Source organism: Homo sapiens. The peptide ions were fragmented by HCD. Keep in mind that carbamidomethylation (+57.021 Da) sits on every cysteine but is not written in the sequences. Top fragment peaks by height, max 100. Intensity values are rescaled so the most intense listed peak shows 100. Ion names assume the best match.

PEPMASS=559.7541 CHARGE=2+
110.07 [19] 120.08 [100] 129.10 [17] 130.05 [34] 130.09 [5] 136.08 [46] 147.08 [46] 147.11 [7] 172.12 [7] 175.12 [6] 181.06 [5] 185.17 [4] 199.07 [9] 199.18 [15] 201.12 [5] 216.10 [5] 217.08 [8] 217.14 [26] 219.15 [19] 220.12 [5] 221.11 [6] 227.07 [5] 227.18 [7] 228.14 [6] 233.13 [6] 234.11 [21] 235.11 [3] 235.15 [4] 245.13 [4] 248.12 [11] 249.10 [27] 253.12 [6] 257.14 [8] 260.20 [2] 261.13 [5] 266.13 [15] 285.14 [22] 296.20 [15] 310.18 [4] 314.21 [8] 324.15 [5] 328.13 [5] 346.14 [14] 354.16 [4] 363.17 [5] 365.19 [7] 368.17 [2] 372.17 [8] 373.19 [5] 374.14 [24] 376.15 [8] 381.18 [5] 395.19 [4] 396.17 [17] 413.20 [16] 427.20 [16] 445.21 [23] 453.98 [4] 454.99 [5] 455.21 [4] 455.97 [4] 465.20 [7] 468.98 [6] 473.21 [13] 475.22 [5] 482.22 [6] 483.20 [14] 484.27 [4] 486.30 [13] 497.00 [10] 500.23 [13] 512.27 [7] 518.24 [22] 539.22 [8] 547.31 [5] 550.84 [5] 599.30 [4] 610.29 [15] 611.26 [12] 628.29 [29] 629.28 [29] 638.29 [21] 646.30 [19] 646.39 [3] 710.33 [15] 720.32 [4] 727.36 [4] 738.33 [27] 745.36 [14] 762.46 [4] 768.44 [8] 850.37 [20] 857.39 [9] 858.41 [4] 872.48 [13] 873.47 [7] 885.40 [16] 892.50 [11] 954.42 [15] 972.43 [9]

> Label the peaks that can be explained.
120.08,imm(F)
147.08,y_1
130.05,y_1-NH3
629.28,y_5-NH3
628.29,y_5-H2O
738.33,b_6
374.14,b_3
445.21,a_4
285.14,internal HF
518.24,y_4
234.11,y_2
110.07,imm(H)
646.30,y_5
413.20,internal QHF
885.40,b_7
710.33,a_6
954.42,b_8-H2O
266.13,internal QH
745.36,y_6
346.14,a_3
500.23,y_4-H2O
473.21,b_4
199.07,a_2
972.43,b_8
217.08,y_2-NH3
257.14,internal HF-CO
372.17,internal HFS
512.27,internal FVQH
228.14,internal VQ
381.18,y_3
216.10,y_2-H2O
227.07,b_2
363.17,y_3-H2O
373.19,y_6++
354.16,internal HFS-H2O
727.36,y_6-H2O
235.11,internal FS

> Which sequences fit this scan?
(pyro)-QDFVQHFSQ
ID confidence: 99%

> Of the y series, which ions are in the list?
y1, y2, y3, y4, y5 and y6.